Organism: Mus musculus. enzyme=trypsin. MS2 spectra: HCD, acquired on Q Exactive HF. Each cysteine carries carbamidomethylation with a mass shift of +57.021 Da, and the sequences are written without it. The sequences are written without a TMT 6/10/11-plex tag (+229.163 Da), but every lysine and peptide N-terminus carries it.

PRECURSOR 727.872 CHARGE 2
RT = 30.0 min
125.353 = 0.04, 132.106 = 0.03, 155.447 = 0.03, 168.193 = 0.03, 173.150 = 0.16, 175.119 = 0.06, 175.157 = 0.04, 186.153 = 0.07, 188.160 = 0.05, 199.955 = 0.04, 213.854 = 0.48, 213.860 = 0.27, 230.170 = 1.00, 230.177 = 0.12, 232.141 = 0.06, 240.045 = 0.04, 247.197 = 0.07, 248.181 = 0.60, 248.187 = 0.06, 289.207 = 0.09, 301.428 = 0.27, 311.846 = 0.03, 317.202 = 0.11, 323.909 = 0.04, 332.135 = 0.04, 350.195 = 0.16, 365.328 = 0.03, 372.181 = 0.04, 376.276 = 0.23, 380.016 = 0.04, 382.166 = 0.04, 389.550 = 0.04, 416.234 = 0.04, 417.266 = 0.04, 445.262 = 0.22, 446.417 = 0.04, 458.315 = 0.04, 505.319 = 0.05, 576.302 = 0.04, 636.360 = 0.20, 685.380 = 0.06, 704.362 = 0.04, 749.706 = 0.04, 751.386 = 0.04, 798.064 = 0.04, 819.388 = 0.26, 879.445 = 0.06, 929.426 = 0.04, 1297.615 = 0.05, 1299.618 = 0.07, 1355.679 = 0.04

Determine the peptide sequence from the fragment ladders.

Precursor at m/z 727.872 and 2+, hence neutral mass 1453.729 Da.

We read the y series from the C-terminus, starting from water plus a proton (19.018):
y1 376.276: +357.258 = K(+229.16)
y2 505.319: +129.043 = E
y3 636.360: +131.041 = M
y4 751.386: +115.026 = D
y5 879.445: +128.059 = Q
Delta mass, final y ion to intact peptide (MH+): 575.29 = tentatively C(+57.02) + W, after taking off the terminal +229.16, order unknown

Here is the b series, read from the N-terminus and starting from a proton (1.007):
b1 317.202: +316.195 = S with the terminal +229.16
b2 445.262: +128.060 = Q
b3 576.302: +131.040 = M
b4 704.362: +128.060 = Q
b5 819.388: +115.026 = D
Remainder from the last b ion to MH+ minus water: 617.34 = a gap (residues unknown)

Matched to SQMQDMEK, 1453.731 Da calc.

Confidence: 99%
Fragment annotation:
tag ion	230.17
a1	289.21
b1	317.20
y1	376.28
a2	417.27
b2	445.26
y2	505.32
b3	576.30
y3	636.36
b4	704.36
y4	751.39
b5	819.39
y5	879.45